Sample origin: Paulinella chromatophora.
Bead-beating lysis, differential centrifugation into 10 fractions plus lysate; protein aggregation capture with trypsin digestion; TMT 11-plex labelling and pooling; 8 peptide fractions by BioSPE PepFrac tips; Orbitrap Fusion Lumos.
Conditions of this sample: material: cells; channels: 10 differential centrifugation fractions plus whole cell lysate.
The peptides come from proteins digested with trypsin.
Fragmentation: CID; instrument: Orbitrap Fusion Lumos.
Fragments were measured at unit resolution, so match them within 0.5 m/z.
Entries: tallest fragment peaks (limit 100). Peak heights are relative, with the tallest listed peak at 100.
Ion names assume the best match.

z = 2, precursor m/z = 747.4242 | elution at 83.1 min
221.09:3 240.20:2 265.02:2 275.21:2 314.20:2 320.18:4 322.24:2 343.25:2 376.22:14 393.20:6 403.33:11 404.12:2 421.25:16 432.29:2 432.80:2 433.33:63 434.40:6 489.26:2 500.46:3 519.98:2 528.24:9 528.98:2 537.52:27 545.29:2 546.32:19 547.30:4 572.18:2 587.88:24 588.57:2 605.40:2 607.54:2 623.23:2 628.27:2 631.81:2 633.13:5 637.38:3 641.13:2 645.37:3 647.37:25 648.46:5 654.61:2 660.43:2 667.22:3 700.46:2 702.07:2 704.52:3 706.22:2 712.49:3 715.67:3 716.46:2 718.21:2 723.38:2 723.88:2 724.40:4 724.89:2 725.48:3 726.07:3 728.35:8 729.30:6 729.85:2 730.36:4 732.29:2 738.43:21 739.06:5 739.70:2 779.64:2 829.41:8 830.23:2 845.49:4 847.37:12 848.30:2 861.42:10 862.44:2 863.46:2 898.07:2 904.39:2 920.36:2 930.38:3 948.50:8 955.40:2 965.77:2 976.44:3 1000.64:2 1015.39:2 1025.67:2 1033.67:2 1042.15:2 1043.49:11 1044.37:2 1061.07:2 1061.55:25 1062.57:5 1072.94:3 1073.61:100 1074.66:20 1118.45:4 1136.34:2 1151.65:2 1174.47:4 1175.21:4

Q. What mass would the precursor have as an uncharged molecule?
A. 1492.834 Da. Working: subtract the proton mass 1.00728 from the m/z, then multiply by 2.

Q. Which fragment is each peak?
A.
1073.61	y8
433.33	y2
537.52	y8++
1061.55	b10
647.37	y4
587.88	y9++
738.43	parent-H2O++
1074.66	y8 13C
546.32	y3
421.25	b4
376.22	y1
847.37	b8
1043.49	b10-H2O
861.42	y6
528.24	y3-H2O or y8-H2O++
829.41	b8-H2O
728.35	b7-H2O
948.50	b9
434.40	y2 13C
393.20	a4
1062.57	b10 13C
648.46	y4 13C
320.18	b3
1118.45	b11
547.30	y3 13C
930.38	b9-H2O
221.09	b2
637.38	y10++
848.30	b8 13C
1044.37	b10-H2O 13C
830.23	b8-H2O 13C
862.44	y6 13C

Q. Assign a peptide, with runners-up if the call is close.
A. YGVTPDLTTLGK[+229.1629], 99%

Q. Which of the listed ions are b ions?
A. b2, b3, b4, b8, b9, b10 and b11.

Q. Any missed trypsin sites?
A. None present.

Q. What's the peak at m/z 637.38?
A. The signal at m/z 637.38 is annotated y10++: the last 10 residues (VTPDLTTLGK), charge 2+.